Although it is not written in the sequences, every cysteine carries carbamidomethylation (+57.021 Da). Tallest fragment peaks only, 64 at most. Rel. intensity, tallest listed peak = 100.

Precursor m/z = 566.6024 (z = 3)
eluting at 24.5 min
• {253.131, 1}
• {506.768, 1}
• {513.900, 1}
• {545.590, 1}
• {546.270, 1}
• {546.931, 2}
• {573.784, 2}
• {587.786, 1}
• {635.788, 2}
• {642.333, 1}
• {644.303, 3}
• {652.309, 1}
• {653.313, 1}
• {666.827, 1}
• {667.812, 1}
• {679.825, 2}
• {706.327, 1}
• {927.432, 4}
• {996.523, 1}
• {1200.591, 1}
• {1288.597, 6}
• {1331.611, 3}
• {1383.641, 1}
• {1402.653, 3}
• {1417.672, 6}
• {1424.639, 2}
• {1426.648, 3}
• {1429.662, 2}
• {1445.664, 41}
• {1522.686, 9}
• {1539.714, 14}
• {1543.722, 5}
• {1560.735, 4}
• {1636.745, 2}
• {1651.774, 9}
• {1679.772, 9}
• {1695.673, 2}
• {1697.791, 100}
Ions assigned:
- y(2), 253.131
- b(6), 642.333
- y(7), 927.432
- b(10), 1200.591
- b(11), 1331.611
- a(12), 1417.672
- y(11)-H2O, 1424.639
- b(12), 1445.664
- y(12)-NH3, 1522.686
- y(12), 1539.714
- precursor, 1697.791
Best hit: GTPTREEIRCMNPH, probability 0.85
Chemical formula: C68H112N24O23S2 | Monoisotopic mass: 1696.7774 Da | Precursor mass error: +4.7 ppm | Matched intensity: 73% | Cleavages seen: 6 of 13 | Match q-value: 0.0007 | Order not fixed by the main ion series: G1-T2, P3-E6, I8-C10, P13-H14

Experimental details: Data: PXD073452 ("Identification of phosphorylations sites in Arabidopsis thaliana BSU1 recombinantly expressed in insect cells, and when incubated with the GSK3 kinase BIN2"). The sample was taken from Arabidopsis thaliana. Enzymatic digestion was performed using chymotrypsin.